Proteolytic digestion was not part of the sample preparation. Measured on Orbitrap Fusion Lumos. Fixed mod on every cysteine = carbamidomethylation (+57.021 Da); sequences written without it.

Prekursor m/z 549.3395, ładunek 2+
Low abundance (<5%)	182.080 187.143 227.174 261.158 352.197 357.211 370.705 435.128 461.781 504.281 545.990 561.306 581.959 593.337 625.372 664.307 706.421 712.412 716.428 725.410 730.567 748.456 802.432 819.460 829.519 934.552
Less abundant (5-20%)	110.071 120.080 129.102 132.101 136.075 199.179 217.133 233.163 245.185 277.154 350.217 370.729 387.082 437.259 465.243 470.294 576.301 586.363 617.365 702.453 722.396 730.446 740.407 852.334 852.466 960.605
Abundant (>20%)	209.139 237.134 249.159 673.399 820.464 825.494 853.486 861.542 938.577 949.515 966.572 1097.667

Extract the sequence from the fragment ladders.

Precursor record: m/z 549.3395 | charge 2+ | neutral mass 1096.664 Da.

y ions read from the C-terminal end; the starting point is water plus a proton (19.018):
y1 132.101: +113.083 = L/I
y2 245.185: +113.084 = L/I
y 748.456: +503.271 = a gap (residues unknown)
y 861.542: +113.086 = L/I
y 960.605: +99.063 = V
Subtracting the last y ion from MH+: 137.07 = H

Reading the b ions from the N-terminus, with a proton (1.007) as the start:
b2 237.134: +236.127 = a gap consistent with H + V
b3 350.217: +113.083 = L/I
b4 465.243: +115.026 = D
b5 593.337: +128.094 = K
b6 740.407: +147.070 = F
b7 853.486: +113.079 = L/I
b8 966.572: +113.086 = L/I
Going from the last b ion to the whole peptide (MH+ minus water): 113.09 = L/I

The matched peptide reads HVIDKFLLL and has a calculated mass of 1096.664 Da. The mass differences alone cannot distinguish L from I.

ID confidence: 0.99
Marked peaks: 1097.67 p; 938.58 a8; 853.49 b7; 825.49 a7; 861.54 y7; 966.57 b8; 237.13 b2; 209.14 a2; 722.40 b6-H2O; 120.08 F immonium; 110.07 H immonium; 730.45 y6-H2O; 245.19 y2; 132.10 y1; 740.41 b6; 960.61 y8; 350.22 b3; 465.24 b4; 504.28 internal-IDKF; 370.71 b6++; 357.21 internal-IDK; 748.46 y6; 593.34 b5; 227.17 y2-H2O; 712.41 a6